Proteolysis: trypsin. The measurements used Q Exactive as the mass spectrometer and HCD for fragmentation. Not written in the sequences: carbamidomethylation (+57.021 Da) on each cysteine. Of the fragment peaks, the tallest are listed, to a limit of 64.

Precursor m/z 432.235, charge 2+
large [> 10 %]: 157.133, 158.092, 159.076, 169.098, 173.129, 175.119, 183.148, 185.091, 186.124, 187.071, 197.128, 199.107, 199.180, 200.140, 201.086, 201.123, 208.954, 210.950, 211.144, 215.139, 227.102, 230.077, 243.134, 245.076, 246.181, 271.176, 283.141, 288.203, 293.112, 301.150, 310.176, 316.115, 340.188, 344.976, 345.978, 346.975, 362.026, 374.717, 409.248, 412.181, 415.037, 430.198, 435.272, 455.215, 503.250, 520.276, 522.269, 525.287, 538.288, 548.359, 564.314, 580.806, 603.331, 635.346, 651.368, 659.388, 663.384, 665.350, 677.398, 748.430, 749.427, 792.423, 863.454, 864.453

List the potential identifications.
ADEIFLR
P(correct): 99%

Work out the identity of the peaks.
[(158.09, "y1-NH3"), (159.08, "a2"), (175.12, "y1"), (187.07, "b2"), (271.18, "y2-NH3"), (288.20, "y2"), (316.12, "b3"), (435.27, "y3"), (548.36, "y4"), (659.39, "y5-H2O"), (677.40, "y5"), (792.42, "y6")]

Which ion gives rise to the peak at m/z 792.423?
The peak at m/z 792.423 belongs to y6, i.e. the last 6 residues (DEIFLR), charge 1+.

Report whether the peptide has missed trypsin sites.
Zero missed sites.

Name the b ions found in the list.
b2 and b3.

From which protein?
PNPLA domain-containing protein (aq_1386, O67393), residues 238 to 244.